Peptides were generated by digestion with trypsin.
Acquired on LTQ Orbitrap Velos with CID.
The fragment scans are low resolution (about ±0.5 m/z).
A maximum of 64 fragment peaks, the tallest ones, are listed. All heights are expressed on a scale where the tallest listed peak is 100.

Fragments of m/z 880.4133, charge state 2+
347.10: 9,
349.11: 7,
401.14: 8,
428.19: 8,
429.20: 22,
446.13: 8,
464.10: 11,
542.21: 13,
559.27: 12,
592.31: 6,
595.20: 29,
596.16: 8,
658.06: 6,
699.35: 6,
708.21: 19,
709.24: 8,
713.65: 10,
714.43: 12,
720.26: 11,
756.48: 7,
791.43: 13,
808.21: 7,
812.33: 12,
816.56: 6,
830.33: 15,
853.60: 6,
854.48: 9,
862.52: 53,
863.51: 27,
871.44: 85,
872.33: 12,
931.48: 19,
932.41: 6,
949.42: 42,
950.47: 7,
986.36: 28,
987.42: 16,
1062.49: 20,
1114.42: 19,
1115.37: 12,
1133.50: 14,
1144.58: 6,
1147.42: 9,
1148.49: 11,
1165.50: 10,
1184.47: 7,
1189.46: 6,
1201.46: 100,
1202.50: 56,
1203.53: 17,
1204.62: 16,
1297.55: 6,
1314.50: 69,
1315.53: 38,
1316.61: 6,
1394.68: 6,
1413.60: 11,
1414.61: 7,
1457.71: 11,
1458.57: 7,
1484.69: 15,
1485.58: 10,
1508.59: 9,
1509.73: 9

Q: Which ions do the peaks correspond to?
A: y3+ +DSK 349.11 | y4+ +D 464.10 | y5+ +M 595.20 | y6+ +I 708.21 | y8+ +DY 986.36 | y9+ +Q 1114.42 | y10+ +S 1201.46 | y11+ +L 1314.50 | y12+ +V 1413.60 | y13+ +A 1484.69 | y14++ +F 816.56 | b3+ +QFA 347.10 | b5+ +VL 559.27 | b10+ 1165.50 | y10-NH3+ 1184.47 | y10-H2O++ 592.31 | y11-NH3+ 1297.55 | b4-H2O+ 428.19 | b4-NH3+ 429.20 | b5-NH3+ 542.21 | b7-H2O+ 756.48 | b10-NH3+ 1148.49 | b12-NH3+ 1394.68 | b13-H2O+ 1508.59 | y5+ iso1 596.16 | y6+ iso1 709.24 | y8+ iso1 987.42 | y9+ iso1 1115.37 | y10+ iso1 1202.50 | y11+ iso1 1315.53 | y12+ iso1 1414.61 | y13+ iso1 1485.58 | b13-H2O+ iso1 1509.73

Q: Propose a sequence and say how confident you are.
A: QFAVLSQDYIMDDSK
Confidence: 0.99

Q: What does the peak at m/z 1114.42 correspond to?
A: The peak at m/z 1114.42 comes from y9+, that is, the last 9 residues (QDYIMDDSK), charge 1+.

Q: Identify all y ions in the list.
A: y3, y4, y5, y6, y8, y9, y10, y11, y12, y13 and y14.